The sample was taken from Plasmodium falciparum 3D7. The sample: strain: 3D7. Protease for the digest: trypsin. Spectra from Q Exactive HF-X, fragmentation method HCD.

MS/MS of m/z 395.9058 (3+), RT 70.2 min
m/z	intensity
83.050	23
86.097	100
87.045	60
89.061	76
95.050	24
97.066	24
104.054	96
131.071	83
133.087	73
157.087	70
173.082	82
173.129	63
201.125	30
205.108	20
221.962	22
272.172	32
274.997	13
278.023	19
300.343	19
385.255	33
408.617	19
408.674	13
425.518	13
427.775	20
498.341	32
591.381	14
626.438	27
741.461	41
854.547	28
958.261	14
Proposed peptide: MSLLDKLLPR
How sure: high
Chemical formula: C53H96N14O14S | Calculated mass: 1184.6951 Da | Error: +0.4 ppm | Bonds covered: 6 of 9 | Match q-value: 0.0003 | Species: Plasmodium falciparum | Observed mass: 1184.696 Da | Residues whose order the peaks leave open: M1-L3, P9-R10
Fragment assignments: {"86.10": "Imm-L/I", "104.05": "Imm-M", "741.46": "y_6", "385.26": "y_3", "272.17": "y_2", "498.34": "y_4", "854.55": "y_7", "626.44": "y_5", "427.78": "y_7^2"}